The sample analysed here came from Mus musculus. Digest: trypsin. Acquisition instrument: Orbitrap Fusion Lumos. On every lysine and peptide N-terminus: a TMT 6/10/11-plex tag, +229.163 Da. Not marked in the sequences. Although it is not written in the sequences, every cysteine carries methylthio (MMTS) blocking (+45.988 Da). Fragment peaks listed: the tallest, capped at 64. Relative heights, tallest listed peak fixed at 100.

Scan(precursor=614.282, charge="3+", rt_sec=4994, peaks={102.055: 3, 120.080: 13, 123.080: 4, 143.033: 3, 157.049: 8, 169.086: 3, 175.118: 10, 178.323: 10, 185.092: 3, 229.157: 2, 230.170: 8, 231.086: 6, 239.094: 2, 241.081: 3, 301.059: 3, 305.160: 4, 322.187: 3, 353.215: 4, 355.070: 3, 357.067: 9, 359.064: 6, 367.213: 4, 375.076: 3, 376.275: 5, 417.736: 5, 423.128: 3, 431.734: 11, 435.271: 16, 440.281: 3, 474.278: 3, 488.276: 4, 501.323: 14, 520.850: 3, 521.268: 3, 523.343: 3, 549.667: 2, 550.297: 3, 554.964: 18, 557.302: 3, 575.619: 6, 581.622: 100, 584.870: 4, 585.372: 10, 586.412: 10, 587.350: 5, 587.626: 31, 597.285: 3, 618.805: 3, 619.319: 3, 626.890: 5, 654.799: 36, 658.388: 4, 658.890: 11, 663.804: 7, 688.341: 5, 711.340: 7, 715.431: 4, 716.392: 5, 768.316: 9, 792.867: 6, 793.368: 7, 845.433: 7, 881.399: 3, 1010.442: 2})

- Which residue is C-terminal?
  Arginine, symbol R.

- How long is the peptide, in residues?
  It contains 12 residues.

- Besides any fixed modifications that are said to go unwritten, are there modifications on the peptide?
  Yes, it carries phosphorylation on S8.

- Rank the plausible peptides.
  ARFEELCS(ph)DLFR, almost certain

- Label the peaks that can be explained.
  {"y1 +R": 175.118, "y2 +F": 322.187, "y3 +L": 435.271, "y4 +D": 550.297, "b2 2+ +AR": 229.157, "b4 2+ +FE": 367.213, "b5 2+ +E": 431.734, "b6 2+ +L": 488.276, "y2-NH3": 305.160, "y5-H3PO4": 619.319, "y6-H3PO4": 768.316, "y7-H3PO4": 881.399, "y8-H3PO4": 1010.442, "b2-NH3": 440.281, "b3-NH3": 587.350, "b4-NH3": 716.392, "b5-NH3": 845.433, "b8-H3PO4 2+": 597.285, "b9-H3PO4 2+": 654.799, "b10-H3PO4 2+": 711.340, "precursor-H3PO4 3+": 581.622, "E immonium": 102.055, "F immonium": 120.080, "tag ion": 230.170}

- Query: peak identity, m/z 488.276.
  Assignment for m/z 488.276: b6 2+, i.e. the first 6 residues (ARFEEL), charge 2+.

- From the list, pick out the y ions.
  y1, y2, y3 and y4.

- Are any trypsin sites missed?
  Yes, 1: after R2.

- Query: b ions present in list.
  b2, b4, b5 and b6.